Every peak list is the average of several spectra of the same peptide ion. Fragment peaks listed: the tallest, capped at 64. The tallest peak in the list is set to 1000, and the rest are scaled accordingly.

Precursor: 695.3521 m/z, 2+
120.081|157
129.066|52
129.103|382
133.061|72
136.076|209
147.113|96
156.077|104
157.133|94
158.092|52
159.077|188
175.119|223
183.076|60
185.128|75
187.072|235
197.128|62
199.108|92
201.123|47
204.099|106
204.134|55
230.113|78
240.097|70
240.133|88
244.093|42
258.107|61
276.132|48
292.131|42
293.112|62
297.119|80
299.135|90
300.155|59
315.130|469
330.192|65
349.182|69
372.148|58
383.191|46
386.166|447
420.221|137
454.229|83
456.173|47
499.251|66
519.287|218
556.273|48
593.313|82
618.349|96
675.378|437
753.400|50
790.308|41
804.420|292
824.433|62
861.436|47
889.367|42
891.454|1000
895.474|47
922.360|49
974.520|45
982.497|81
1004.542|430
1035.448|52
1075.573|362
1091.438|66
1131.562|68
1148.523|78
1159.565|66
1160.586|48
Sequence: DAQALSEGVVASSR
ID confidence: high, 99%
Formula: C56H96N18O23
Monoisotopic mass: 1388.6896 Da
Explained intensity: 60%
Cleavages seen: 10 of 13
Residues the ladder does not order: D1-A2, G8-V9
Explained peaks: internal AL-CO 157.133; y1-NH3 158.092; a2 159.077; y1 175.119; internal AL 185.128; b2 187.072; internal LS 201.123; b3-H2O 297.119; b3 315.130; y3 349.182; b4 386.166; y4 420.221; b5 499.251; y5 519.287; y12-H2O++ 593.313; y7 675.378; y8 804.420; y9 891.454; y10 1004.542; y11 1075.573

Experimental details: Species sampled: Escherichia coli. Fragment ions were generated by HCD.